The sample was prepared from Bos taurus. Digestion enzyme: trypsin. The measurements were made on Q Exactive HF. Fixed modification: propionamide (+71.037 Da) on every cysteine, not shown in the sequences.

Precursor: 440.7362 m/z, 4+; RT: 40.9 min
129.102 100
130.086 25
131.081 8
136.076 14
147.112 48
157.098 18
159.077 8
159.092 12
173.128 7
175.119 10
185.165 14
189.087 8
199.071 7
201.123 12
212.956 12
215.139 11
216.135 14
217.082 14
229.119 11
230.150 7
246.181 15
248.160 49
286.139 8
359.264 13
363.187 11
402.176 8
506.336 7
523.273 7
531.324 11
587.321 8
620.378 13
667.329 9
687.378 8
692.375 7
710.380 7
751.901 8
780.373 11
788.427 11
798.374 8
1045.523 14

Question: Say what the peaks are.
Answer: y1 +K at 147.112 | y2 +T at 248.160 | y3 +N[Deamidated] at 363.187 | y6 +FTV at 710.380 | y9 +PTH at 1045.523 | y9^2 at 523.273 | y10^2 +K at 587.321 | y12^2 +LS at 687.378 | y13^2 +E at 751.901 | b2 +TG at 159.077 | y1-H2O at 129.102 | y1-NH3 at 130.086 | y6-H2O at 692.375 | a2 at 131.081 | a3 at 230.150 | int(GVE) at 286.139

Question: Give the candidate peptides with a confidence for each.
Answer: TGVELSKPTHFTVN[Deamidated]TK
Certainty: 0.99

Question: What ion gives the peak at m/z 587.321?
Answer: The peak at m/z 587.321 is the ion y10^2, which here means the last 10 residues (KPTHFTVNTK), charge 2+.

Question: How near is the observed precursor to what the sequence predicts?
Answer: Expected m/z 440.7361; deviation +0.3 ppm.

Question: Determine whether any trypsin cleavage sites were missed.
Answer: Zero missed sites.